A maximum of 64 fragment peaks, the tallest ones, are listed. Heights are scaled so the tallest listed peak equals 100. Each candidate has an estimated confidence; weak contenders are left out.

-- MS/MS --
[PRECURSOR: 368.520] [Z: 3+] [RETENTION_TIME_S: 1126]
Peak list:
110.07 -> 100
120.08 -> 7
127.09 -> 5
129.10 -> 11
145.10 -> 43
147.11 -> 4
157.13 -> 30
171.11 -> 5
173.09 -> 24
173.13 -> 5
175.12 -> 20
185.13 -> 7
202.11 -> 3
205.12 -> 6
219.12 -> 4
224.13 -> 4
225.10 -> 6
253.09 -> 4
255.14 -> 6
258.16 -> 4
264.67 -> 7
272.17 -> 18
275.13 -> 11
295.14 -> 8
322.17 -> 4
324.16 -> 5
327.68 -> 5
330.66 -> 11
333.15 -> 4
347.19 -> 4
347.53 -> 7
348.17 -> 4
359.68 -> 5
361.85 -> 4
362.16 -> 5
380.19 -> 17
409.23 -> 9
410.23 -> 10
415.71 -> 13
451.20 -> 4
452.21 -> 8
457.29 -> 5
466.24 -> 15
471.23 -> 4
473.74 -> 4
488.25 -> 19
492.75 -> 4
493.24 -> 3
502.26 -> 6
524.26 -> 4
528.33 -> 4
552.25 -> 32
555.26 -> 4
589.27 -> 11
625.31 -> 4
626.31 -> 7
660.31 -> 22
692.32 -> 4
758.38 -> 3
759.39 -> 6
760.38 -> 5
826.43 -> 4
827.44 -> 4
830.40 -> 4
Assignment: TATAVAHC(mmts)KR - almost certain
Elemental formula: C44H78N16O13S2
Matched intensity: 48%
Backbone bonds with an ion: 7 of 9
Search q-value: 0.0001
Precursor neutral mass: 1102.538 Da
Order not fixed by the main ion series: T1-A2, C8-K9
Annotated peaks: 110.07 imm. H, 145.10 a2, 173.09 b2, 660.31 y5, 175.12 y1, 380.19 y6++, 466.24 y8++, 415.71 y7++, 330.66 y5++, 589.27 y4, 452.21 y3, 295.14 y4++, 171.11 internal AV, 492.75 y9-H2O++, 830.40 y7, 493.24 y9-NH3++

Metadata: Source species: Rattus norvegicus. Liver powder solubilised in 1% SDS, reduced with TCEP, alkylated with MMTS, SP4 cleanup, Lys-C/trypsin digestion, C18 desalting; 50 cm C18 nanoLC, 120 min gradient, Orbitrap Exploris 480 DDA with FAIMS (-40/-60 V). Conditions of this sample: strain: BXH6 recombinant inbred; material: liver; genotype: wild type. Protease: trypsin. How were the spectra acquired? On Orbitrap Exploris 480, using HCD.